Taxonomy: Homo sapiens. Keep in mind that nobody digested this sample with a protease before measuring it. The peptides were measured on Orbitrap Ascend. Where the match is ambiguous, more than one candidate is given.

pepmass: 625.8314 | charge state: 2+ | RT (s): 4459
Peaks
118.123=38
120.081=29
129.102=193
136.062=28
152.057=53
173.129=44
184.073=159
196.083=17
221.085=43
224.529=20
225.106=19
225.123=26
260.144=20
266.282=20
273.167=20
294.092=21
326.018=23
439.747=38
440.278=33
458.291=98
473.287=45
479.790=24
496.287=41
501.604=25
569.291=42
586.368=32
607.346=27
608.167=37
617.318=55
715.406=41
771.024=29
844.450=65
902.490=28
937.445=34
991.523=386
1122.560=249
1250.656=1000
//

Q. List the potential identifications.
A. KMFEELGQRL
Certainty: confident
Next best: none close

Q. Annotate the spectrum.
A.
473.287 y4
586.368 y5
715.406 y6
844.450 y7
991.523 y8
1122.560 y9
260.144 b2
617.318 precursor-NH3^2
1250.656 precursor
120.081 immonium F

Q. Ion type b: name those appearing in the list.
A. b2.

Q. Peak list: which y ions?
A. y4, y5, y6, y7, y8 and y9.

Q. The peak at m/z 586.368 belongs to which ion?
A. m/z 586.368 is assigned as y5, that is, the last 5 residues (LGQRL), charge 1+.